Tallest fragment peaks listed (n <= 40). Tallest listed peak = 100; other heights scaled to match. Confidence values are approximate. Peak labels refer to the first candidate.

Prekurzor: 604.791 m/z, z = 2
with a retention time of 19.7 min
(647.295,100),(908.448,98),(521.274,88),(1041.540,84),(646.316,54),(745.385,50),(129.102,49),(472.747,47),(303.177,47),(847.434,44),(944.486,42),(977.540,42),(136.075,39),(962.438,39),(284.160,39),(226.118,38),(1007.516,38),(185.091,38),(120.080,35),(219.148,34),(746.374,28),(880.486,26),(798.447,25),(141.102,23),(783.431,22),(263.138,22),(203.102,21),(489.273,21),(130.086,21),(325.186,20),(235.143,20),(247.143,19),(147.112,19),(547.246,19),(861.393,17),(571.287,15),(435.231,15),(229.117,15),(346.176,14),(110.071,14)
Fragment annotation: y5 at 647.30 | y8 at 962.44 | immonium F at 120.08 | a2 at 219.15 | b7 at 746.37 | b2 at 247.14 | y7 at 861.39
What it could be:
1. VFTDVPSNC(pam)R: long shot, 35%
Neutral mass: 1207.567 Da

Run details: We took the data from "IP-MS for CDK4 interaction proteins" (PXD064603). Sample species: Homo sapiens. Digestion: trypsin. Spectra were recorded on Orbitrap Fusion Lumos using HCD fragmentation.